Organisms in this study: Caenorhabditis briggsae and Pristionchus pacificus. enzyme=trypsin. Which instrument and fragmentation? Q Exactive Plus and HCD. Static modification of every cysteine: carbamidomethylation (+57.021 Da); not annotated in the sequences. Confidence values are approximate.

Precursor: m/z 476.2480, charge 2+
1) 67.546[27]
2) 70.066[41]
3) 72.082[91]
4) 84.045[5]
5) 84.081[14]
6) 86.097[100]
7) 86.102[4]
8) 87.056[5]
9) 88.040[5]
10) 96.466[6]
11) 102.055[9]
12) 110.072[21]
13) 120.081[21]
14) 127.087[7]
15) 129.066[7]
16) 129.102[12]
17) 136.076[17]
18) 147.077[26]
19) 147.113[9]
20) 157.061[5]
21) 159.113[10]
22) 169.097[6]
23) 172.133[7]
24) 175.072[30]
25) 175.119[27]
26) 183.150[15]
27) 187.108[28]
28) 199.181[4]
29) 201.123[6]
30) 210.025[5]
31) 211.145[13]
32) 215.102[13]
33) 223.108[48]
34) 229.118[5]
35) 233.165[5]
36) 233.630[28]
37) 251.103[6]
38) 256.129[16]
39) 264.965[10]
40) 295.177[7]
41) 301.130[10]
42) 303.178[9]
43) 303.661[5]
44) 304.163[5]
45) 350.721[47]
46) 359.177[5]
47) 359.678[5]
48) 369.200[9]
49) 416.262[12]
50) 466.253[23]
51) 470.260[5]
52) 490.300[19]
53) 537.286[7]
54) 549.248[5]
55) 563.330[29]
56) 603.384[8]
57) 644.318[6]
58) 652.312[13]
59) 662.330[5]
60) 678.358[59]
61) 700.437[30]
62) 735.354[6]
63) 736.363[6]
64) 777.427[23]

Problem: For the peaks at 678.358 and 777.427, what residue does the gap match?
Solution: The observed gap, 99.069, agrees with the residue mass of valine (V), 99.068.

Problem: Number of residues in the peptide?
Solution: It contains 8 residues.

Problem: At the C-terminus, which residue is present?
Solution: Residue: arginine (R).

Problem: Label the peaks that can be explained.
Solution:
mz,ion
175.119,y1 +R
303.178,y2 +Q
416.262,y3 +L
563.330,y4 +F
678.358,y5 +D
777.427,y6 +V
175.072,b2 +SS
157.061,b2-H2O
256.129,b3-H2O
147.077,a2
159.113,internal-SV-CO
169.097,internal-SV-H2O
187.108,internal-SV
215.102,internal-VD
72.082,immonium V
84.045,immonium Q-NH3
86.097,immonium L/I
88.040,immonium D
120.081,immonium F

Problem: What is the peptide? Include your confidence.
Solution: SSVDFLQR (prob. 99%)

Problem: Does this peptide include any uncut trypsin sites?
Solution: Zero missed sites.

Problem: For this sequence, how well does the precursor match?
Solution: The theoretical m/z is 476.2483, which gives an error of -0.7 ppm.